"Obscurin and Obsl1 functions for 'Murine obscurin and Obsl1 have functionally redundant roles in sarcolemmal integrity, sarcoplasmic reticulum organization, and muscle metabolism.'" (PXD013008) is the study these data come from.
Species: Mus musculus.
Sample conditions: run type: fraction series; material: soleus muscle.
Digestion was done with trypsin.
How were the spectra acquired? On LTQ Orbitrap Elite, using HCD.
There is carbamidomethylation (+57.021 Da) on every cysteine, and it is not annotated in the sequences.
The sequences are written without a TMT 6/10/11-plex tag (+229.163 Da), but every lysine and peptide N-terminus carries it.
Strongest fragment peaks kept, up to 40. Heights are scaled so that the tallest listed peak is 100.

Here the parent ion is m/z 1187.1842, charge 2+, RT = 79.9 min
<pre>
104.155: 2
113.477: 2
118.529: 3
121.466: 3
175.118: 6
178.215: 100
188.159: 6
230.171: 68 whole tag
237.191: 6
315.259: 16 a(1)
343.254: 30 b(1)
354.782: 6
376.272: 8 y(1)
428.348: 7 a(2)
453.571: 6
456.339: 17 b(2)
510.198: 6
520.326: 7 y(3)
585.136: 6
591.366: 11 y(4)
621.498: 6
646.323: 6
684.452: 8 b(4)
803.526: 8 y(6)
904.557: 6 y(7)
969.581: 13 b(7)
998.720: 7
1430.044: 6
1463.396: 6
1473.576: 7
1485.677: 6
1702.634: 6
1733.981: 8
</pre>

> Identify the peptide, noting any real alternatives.
IILDGLDADNTVTVIAGSK
Estimated confidence: 99%
Not ruled out: n/a

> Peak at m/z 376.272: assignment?
It is y(1) at m/z 376.272: the last residue (K), charge 1+.

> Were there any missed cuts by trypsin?
No missed sites.